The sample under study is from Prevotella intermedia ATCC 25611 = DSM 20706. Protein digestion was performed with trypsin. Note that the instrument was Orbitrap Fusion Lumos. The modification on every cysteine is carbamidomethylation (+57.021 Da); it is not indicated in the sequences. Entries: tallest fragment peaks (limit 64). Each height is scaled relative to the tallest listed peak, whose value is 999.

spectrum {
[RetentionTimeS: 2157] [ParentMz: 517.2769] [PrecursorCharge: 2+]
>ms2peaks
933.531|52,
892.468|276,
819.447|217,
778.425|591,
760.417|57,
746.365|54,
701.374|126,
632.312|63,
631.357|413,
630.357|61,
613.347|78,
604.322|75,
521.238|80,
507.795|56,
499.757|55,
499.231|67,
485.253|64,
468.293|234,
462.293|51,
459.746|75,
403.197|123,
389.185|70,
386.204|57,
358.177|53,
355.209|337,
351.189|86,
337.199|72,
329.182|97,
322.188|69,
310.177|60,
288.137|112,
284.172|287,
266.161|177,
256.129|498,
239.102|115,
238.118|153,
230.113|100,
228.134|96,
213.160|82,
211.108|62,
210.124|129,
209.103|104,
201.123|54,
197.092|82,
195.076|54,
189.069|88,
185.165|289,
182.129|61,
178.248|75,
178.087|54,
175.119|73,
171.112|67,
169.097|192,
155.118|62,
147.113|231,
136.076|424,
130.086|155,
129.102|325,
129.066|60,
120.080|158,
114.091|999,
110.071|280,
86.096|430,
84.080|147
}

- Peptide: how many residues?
  Number of residues: 8.

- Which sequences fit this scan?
  [+42.0106]-VNFYIAHK (confidence 0.85)

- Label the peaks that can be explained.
  84.08 [imm(K-NH3)], 86.10 [imm(L/I)], 110.07 [imm(H)], 114.09 [a1], 120.08 [imm(F)], 129.10 [y1-H2O], 130.09 [y1-NH3], 136.08 [imm(Y)], 147.11 [y1], 209.10 [internal AH], 228.13 [a2], 238.12 [b2-H2O], 239.10 [b2-NH3], 256.13 [b2], 266.16 [y2-H2O], 284.17 [y2], 322.19 [internal IAH], 337.20 [y3-H2O], 355.21 [y3], 403.20 [b3], 468.29 [y4], 485.25 [internal YIAH], 631.36 [y5], 778.43 [y6], 892.47 [y7]

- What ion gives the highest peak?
  mz=114.091; ion=a1; description=the first residue (V), charge 1+, minus CO

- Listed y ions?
  y1, y2, y3, y4, y5, y6 and y7.